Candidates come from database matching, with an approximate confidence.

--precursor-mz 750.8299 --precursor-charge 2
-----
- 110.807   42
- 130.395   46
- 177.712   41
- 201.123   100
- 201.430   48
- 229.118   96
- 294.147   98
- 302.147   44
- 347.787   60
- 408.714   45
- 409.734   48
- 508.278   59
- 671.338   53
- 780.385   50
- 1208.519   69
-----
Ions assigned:
y2 +M(ox)K 294.147
y4 +TI 508.278
y7 +SGQ 780.385
b2 +VE 229.118
a2 201.123
ID: VETDM(ox)ESGQTIM(ox)K (90%)
Mods: oxidation on M5 and oxidation on M12 | Elemental formula: C59H101N15O26S2 | Calculated mass: 1499.6484 Da | Mass error: -2.1 ppm | Share of listed intensity explained: 45% | Bond coverage: 4 of 12 | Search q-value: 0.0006 | Protein: Elongation factor G (fusA, A1B023) | Protein positions: 455-467 | Neutral mass: 1499.645 Da

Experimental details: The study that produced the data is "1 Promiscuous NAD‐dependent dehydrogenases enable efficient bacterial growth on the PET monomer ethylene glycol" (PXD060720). Biological source: Paracoccus denitrificans SD1. Recorded for this sample: material: cells. Protease used: trypsin. Fragmentation: HCD; instrument: Orbitrap Exploris 480.